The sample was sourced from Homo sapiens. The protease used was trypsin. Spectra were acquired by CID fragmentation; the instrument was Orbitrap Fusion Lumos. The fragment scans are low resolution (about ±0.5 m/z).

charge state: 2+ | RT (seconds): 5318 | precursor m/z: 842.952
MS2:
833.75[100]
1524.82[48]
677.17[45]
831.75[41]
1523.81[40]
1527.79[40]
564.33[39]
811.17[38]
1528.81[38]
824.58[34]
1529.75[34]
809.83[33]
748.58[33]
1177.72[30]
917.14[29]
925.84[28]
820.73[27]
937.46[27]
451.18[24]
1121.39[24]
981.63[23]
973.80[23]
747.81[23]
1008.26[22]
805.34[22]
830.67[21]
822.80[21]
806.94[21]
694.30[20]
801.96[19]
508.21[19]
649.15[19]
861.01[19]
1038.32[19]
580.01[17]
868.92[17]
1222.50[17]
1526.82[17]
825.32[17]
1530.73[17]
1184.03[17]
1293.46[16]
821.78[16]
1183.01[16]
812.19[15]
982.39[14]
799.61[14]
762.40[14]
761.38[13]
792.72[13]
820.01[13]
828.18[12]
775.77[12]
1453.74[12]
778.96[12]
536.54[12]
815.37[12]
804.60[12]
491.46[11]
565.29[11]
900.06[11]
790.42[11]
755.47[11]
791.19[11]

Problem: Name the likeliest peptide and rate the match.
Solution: (tmtpro)-SATLAGWGELYGR
Estimated confidence: 99%
Runners-up: none

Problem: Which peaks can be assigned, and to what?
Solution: 508.21 (y(4)), 564.33 (b(3)), 565.29 (b(3) iso1), 677.17 (b(4)), 694.30 (y(6)), 748.58 (b(5)), 805.34 (b(6)), 833.75 (precursor-H2O++), 937.46 (y(8)), 1008.26 (y(9)), 1121.39 (y(10)), 1177.72 (b(9)), 1222.50 (y(11)), 1293.46 (y(12)), 1453.74 (b(11))